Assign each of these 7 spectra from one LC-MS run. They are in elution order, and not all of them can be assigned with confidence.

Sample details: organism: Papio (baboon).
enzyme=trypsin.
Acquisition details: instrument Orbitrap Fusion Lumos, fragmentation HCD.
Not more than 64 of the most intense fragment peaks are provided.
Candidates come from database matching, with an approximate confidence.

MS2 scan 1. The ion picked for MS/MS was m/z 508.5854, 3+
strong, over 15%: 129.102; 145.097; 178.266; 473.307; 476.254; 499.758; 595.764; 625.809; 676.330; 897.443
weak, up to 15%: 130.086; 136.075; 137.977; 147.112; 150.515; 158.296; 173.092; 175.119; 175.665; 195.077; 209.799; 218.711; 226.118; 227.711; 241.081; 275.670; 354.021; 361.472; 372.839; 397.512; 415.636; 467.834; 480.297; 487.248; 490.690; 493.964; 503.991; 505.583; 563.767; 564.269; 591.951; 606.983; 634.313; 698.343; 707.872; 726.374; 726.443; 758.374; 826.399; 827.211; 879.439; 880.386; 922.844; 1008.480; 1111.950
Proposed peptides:
1. TATPQQAQEVH[+57.0215]EK: 0.55
2. TATPQQAQE[+57.0215]VHEK: 0.10
3. TATPQQAQEVHE[+57.0215]K: 0.10
4. another sequence or form: 0.25
The peaks do not settle the modification site.
Assigned peaks (best match): 147.112 is y1 | 897.443 is y7 | 625.809 is y10(2+) | 676.330 is y11(2+) | 173.092 is b2 | 698.343 is b7 | 826.399 is b8 | 129.102 is y1-H2O | 130.086 is y1-NH3 | 879.439 is y7-H2O | 1008.480 is y8-NH3 | 145.097 is a2

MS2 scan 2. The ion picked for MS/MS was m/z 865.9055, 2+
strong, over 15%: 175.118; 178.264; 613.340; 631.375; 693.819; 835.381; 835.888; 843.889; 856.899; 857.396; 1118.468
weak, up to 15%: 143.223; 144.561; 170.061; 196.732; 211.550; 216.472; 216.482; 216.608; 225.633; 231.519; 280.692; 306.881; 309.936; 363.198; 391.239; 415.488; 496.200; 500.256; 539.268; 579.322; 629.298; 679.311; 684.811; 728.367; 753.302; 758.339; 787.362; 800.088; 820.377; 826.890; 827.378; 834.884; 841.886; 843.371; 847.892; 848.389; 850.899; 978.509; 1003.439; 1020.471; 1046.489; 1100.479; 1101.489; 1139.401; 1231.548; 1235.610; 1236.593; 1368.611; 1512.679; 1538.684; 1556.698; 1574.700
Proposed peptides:
1. SKEEQELHDIHSTR with a sodium ion in place of a proton (+21.982 Da) (unlocalised): 0.90
Assigned peaks: 175.118 is y1 | 363.198 is y3 | 500.256 is y4 | 613.340 is y5 | 728.367 is y6 | 978.509 is y8 | 1235.610 is y10 | 758.339 is y12(2+) | 496.200 is b4 | 753.302 is b6 | 1003.439 is b8 | 1118.468 is b9 | 1231.548 is b10 | 1368.611 is b11 | 684.811 is b11(2+) | 1556.698 is b13 | 1538.684 is b13-H2O | 856.899 is precursor-H2O(2+) | 857.396 is precursor-NH3(2+)

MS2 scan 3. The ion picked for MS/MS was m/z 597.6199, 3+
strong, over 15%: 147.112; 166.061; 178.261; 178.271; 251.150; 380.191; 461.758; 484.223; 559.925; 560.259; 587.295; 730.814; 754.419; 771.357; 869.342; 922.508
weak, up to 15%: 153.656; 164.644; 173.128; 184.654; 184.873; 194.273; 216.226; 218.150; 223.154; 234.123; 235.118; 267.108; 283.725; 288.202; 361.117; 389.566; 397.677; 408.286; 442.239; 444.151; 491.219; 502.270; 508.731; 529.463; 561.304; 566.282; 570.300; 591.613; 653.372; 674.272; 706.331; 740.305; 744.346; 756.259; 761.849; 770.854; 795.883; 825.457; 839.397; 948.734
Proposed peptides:
1. IHEGC[+57.0215]E[+14.0157]EPATHNALAK: 0.80
2. IHEGC[+57.0215]EE[+14.0157]PATHNALAK: 0.10
3. another sequence or form: 0.10
The peaks do not settle the modification site.
Assigned peaks (best match): 147.112 is y1 | 218.150 is y2 | 653.372 is y6 | 754.419 is y7 | 825.457 is y8 | 922.508 is y9 | 461.758 is y9(2+) | 706.331 is y13(2+) | 770.854 is y14(2+) | 559.925 is y15(3+) | 251.150 is b2 | 380.191 is b3 | 740.305 is b6 | 869.342 is b7 | 730.814 is b13(2+) | 761.849 is y14-H2O(2+) | 223.154 is a2 | 591.613 is precursor-H2O(3+) | 361.117 is int. GC[+57.0215]E[+14.0157] | 560.259 is y15(3+) iso1

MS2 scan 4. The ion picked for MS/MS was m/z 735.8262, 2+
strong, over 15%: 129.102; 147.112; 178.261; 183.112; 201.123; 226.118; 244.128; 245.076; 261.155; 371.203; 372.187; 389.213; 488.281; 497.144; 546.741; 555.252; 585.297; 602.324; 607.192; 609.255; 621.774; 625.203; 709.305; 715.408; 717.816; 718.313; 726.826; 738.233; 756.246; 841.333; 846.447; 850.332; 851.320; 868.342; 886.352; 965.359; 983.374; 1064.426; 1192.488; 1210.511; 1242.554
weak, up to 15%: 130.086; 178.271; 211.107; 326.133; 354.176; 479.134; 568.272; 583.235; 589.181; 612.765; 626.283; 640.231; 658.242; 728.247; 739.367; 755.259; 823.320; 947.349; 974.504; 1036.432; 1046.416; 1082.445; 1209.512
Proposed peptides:
1. EVDEQMLNVQNK and an aluminium ion in place of three protons (+23.958 Da), position not fixed by the fragments: 0.90
Assigned peaks: 147.112 is y1 | 261.155 is y2 | 389.213 is y3 | 488.281 is y4 | 602.324 is y5 | 715.408 is y6 | 846.447 is y7 | 974.504 is y8 | 621.774 is y10(2+) | 497.144 is b4 | 625.203 is b5 | 756.246 is b6 | 983.374 is b8 | 1082.445 is b9 | 129.102 is y1-H2O | 130.086 is y1-NH3 | 244.128 is y2-NH3 | 371.203 is y3-H2O | 372.187 is y3-NH3 | 585.297 is y5-NH3 | 555.252 is y9-H2O(2+) | 612.765 is y10-H2O(2+) | 211.107 is b2-H2O | 326.133 is b3-H2O | 479.134 is b4-H2O | 607.192 is b5-H2O | 738.233 is b6-H2O | 851.320 is b7-H2O | 965.359 is b8-H2O | 1064.426 is b9-H2O | 1192.488 is b10-H2O | 201.123 is a2 | 728.247 is a6 | 726.826 is precursor-H2O(2+)

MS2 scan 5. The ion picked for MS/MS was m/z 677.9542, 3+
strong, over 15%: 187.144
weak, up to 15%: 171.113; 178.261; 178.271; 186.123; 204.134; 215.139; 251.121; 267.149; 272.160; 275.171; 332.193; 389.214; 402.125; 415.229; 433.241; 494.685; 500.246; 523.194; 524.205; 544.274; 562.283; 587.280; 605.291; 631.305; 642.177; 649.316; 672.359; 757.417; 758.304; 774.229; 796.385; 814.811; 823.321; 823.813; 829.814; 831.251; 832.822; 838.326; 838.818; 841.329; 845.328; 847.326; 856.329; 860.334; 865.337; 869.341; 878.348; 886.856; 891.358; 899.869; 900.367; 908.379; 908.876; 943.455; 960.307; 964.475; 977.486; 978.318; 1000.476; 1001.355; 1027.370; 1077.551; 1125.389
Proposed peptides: unassigned

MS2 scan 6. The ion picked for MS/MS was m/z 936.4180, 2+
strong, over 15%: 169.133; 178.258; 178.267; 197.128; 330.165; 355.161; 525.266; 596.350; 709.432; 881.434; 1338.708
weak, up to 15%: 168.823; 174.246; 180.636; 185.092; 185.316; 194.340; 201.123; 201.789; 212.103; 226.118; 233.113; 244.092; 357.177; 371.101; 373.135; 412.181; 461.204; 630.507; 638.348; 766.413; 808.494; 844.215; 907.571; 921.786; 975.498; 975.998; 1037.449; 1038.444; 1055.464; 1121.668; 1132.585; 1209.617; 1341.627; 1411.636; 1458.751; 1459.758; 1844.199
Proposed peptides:
1. NEEGTPQEGILQDMPVD: 0.90
Bonds covered: 7 of 16
Assigned peaks: 233.113 is y2 | 330.165 is y3 | 461.204 is y4 | 1341.627 is y12 | 244.092 is b2 | 373.135 is b3 | 1055.464 is b10 | 1411.636 is b13 | 1037.449 is b10-H2O | 1038.444 is b10-NH3 | 355.161 is int. PQE | 357.177 is int. LQD | 412.181 is int. PQEG | 525.266 is int. PQEGI | 638.348 is int. PQEGIL

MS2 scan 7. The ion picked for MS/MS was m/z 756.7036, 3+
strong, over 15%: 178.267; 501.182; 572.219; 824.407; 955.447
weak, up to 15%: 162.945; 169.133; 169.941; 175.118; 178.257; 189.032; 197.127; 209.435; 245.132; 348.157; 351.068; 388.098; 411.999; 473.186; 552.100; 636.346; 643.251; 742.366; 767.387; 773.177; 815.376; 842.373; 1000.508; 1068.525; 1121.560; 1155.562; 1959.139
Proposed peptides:
1. VPSTETEALASNLMGMFEK[+57.0215]R: 0.35
2. VPSTETEALASNLMGMFE[+57.0215]KR: 0.05
3. another sequence or form: 0.60
The peaks do not settle the modification site.
Assigned peaks (best match): 175.118 is y1 | 636.346 is y4 | 767.387 is y5 | 824.407 is y6 | 955.447 is y7 | 1068.525 is y8 | 197.127 is b2 | 815.376 is b8 | 169.133 is a2